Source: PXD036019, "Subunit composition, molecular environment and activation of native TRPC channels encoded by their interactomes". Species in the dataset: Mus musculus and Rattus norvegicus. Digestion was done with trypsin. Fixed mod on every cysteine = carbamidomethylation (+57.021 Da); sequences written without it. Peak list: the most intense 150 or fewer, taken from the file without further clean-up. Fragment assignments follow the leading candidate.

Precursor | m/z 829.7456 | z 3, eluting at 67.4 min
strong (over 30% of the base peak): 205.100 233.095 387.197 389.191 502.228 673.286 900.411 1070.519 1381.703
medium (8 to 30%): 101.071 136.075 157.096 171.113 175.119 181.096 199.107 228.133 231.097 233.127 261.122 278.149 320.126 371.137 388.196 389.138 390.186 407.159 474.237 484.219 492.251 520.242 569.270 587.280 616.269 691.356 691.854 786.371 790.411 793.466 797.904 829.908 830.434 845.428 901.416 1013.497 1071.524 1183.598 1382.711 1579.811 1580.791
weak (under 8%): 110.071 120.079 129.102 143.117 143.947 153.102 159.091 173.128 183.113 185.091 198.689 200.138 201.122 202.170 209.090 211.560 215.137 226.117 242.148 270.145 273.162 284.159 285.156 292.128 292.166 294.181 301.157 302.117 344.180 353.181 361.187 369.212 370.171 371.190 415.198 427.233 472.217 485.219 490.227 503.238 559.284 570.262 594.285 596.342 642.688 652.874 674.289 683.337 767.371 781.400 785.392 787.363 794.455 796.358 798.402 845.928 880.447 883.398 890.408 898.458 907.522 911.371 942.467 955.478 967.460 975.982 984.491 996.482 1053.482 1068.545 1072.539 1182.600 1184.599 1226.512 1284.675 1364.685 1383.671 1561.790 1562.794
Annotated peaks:
101.071: immonium Q
136.075: immonium Y
143.117: int LG-CO
171.113: int LG
173.128: int SI-CO
175.119: y1+
181.096: int PT-H2O
183.113: int SI-H2O
199.107: int PT
200.138: int LN-CO
201.122: int SI
205.100: a2+
215.137: int TL
226.117: int QP
228.133: int LN
233.095: b2+
233.127: int PY-CO
261.122: int PY
285.156: int GLN
292.128: a3+
302.117: b3-H2O+
320.126: b3+
369.212: int PTLG
370.171: y3-NH3+
387.197: y3+
388.196: y3+ iso1
407.159: b4+
484.219: y4-H2O+
485.219: y4-H2O+ iso1
490.227: int YQPT
492.251: a5+
502.228: y4+
503.238: y4+ iso1
520.242: b5+
587.280: int PYQPT
596.342: int PTLGLN
616.269: y5+
673.286: y6+
674.289: y6+ iso1
691.356: y13++
691.854: y13++ iso1
781.400: y15-H2O++
786.371: y7+
787.363: y7+ iso1
790.411: y15++
845.428: y16-H2O++
845.928: y16-H2O++ iso1
890.408: b8-H2O+
900.411: y8+
901.416: y8+ iso1
975.982: y18-NH3++
984.491: y18++
1013.497: y9+
1070.519: y10+
1071.524: y10+ iso1
1072.539: y10+ iso2
1183.598: y11+
1184.599: y11+ iso1
1364.685: y13-NH3+
1381.703: y13+
1382.711: y13+ iso1
1561.790: y15-H2O+
1562.794: y15-H2O+ iso1
1579.811: y15+
1580.791: y15+ iso1
Leading candidate: TMSSIPYQPTPTLGLNLGNDPDR [99%]
Modifications: none | Monoisotopic mass: 2486.2111 Da | Error: +1.5 ppm | Bond coverage: 16 of 22 | Residues whose order the peaks leave open: T1-M2, P6-Q8, P9-T10, P11-T12, P21-D22